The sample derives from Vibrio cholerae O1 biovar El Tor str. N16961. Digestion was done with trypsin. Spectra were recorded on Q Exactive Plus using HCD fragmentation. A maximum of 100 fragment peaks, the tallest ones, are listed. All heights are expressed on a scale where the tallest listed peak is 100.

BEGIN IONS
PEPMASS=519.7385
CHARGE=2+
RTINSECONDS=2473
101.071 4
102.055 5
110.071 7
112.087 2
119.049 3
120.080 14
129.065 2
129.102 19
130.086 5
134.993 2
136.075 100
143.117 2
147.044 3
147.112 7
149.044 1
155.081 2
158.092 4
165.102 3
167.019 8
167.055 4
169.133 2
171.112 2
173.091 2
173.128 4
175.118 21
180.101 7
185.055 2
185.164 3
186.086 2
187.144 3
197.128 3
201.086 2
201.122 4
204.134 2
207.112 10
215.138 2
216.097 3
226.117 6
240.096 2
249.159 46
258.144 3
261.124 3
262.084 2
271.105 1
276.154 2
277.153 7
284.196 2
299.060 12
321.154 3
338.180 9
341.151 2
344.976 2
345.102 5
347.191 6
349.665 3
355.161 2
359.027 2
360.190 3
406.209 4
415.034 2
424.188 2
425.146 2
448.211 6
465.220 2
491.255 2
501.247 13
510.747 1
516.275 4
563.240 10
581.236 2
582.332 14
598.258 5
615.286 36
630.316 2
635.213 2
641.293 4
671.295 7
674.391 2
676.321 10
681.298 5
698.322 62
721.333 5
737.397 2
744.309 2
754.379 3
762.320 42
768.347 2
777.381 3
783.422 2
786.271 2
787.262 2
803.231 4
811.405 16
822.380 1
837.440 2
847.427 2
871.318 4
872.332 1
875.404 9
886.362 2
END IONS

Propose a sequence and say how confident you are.
YLM(ox)NYYR (firm)

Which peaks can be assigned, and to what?
112.09 [imm. R-NH3], 136.08 [imm. Y], 158.09 [y1-NH3], 175.12 [y1], 249.16 [a2], 261.12 [internal-LM(ox)], 262.08 [internal-M(ox)N], 277.15 [b2], 321.15 [y2-NH3], 338.18 [y2], 360.19 [b3-CH4SO], 424.19 [b3], 425.15 [internal-M(ox)NY], 501.25 [y3], 598.26 [y4-NH3], 615.29 [y4], 698.32 [y5-CH4SO], 762.32 [y5], 811.41 [y6-CH4SO], 875.40 [y6]

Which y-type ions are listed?
y1, y2, y3, y4, y5 and y6.

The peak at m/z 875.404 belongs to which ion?
It is y6 at m/z 875.404: the last 6 residues (LMNYYR), charge 1+.